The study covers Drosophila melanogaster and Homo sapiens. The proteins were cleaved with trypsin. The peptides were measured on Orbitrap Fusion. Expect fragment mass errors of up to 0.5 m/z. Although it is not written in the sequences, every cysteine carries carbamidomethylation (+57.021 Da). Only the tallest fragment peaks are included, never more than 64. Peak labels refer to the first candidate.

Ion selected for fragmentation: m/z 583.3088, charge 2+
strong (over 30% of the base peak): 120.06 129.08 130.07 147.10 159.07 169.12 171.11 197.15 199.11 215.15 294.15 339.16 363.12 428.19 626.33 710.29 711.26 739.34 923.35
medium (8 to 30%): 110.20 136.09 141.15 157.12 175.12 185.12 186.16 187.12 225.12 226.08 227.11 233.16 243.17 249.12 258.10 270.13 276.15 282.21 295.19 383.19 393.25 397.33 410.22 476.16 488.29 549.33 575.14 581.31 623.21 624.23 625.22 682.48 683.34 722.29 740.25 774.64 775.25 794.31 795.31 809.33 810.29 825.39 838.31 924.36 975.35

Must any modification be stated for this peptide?
No modification to report.

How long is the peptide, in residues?
A total of 10 residues.

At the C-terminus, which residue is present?
K = lysine.

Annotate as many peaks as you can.
- 147.10: y1
- 276.15: y2
- 363.12: y3
- 476.16: y4
- 623.21: y5
- 710.29: y6
- 809.33: y7
- 923.35: y8
- 243.17: b2
- 129.08: y1-18
- 258.10: y2-18
- 225.12: b2-18
- 339.16: b3-18
- 215.15: a2
- 428.19: a4
- 120.06: immonium F
- 711.26: y6+i
- 924.36: y8+i

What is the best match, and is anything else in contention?
ELNVSFLSEK
Estimated probability: 0.99
Other candidates: none close

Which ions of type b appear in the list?
b2.

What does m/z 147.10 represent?
m/z 147.10, ion y1, the last residue (K), charge 1+.

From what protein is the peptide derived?
choline-phosphate cytidylyltransferase (Pcyt1, Q7K4C7, Drosophila melanogaster), residues 358 to 367 (other genes whose proteins hold it: 1).